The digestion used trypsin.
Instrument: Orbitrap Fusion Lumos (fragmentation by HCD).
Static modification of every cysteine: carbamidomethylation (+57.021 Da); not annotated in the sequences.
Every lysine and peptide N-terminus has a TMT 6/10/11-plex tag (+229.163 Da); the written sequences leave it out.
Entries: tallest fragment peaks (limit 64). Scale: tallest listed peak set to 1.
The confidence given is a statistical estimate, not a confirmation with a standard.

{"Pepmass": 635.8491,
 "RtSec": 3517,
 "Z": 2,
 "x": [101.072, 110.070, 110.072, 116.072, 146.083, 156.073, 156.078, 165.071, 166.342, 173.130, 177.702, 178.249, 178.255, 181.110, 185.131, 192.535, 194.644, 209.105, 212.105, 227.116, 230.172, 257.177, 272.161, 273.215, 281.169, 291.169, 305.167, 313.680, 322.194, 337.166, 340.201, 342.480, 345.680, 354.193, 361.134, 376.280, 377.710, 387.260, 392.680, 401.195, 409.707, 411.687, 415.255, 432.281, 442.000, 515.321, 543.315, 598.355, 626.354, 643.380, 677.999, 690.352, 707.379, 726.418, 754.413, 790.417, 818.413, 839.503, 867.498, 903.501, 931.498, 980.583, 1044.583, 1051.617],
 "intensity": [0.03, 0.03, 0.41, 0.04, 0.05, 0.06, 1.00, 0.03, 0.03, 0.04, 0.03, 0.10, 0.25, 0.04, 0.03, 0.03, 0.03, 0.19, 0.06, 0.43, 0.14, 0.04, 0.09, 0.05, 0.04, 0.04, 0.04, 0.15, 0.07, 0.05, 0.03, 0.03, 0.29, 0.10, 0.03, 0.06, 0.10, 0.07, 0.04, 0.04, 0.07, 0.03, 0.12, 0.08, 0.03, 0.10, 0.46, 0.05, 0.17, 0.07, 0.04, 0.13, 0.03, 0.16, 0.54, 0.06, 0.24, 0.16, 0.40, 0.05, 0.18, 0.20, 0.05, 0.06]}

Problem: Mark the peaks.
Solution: 156.078 -> y1 +H, 227.116 -> y2 +A, 340.201 -> y3 +I, 415.255 -> b2 +AN, 543.315 -> b3 +Q, 690.352 -> b4 +M[Oxidation], 818.413 -> b5 +Q, 931.498 -> b6 +L, 1044.583 -> b7 +I, 209.105 -> y2-18, 322.194 -> y3-18, 626.354 -> b4-64, 754.413 -> b5-64, 867.498 -> b6-64, 980.583 -> b7-64, 1051.617 -> b8-64, 273.215 -> a1, 387.260 -> a2, 515.321 -> a3, 790.417 -> a5, 903.501 -> a6, 185.131 -> int IA, 101.072 -> immonium Q, 110.072 -> immonium H, 230.172 -> whole tag

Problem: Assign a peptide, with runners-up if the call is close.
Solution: ANQM[Oxidation]QLIAH, very strong

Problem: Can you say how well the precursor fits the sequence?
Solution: Theoretical m/z = 635.8424, thus error = +10.5 ppm.

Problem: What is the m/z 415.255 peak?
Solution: m/z 415.255 is identified as b2, representing the first 2 residues (AN), charge 1+.

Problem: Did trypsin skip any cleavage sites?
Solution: It has none.

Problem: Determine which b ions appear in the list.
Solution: b2, b3, b4, b5, b6 and b7.